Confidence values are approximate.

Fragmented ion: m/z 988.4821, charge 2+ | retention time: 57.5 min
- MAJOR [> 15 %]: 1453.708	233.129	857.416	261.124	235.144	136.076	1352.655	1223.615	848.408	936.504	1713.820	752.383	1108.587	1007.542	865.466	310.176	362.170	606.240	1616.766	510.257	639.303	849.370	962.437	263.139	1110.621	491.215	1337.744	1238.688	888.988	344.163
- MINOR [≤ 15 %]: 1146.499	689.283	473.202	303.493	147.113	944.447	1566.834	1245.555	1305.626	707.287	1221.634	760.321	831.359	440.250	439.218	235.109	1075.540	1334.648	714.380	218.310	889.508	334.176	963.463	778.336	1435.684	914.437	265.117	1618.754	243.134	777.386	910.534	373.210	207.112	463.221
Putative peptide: YVPYTEDTAALLEAEYK
Chance of being right: 99%
Competing matches: n/a
Mods: none; Chemical formula: C91H134N18O31; Error: +1.7 ppm; Matched intensity: 76%; Bond coverage: 15 of 16; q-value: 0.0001; Species: Drosophila melanogaster; Observed mass: 1974.950 Da
Peak labels:
147.113 y1
310.176 y2
439.218 y3
510.257 y4
639.303 y5
752.383 y6
865.466 y7
936.504 y8
1007.542 y9
1108.587 y10
1223.615 y11
1352.655 y12
1453.708 y13
1616.766 y14
1713.820 y15
857.416 y15²⁺
263.139 b2
1334.648 y12-H2O
1435.684 y13-H2O
848.408 y15-H2O²⁺
235.144 a2
233.129 int(PY-CO)
243.134 int(LE)
261.124 int(PY)
265.117 int(YT)
344.163 int(PYT-H2O)
362.170 int(PYT)
491.215 int(PYTE)
606.240 int(PYTED)
707.287 int(PYTEDT)
136.076 Y immonium

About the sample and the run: This one is from Drosophila melanogaster. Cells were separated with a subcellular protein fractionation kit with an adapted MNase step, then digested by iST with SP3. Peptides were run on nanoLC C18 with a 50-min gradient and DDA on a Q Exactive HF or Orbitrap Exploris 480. The peptides come from proteins digested with trypsin. Instrument: Q Exactive HF (fragmentation by HCD).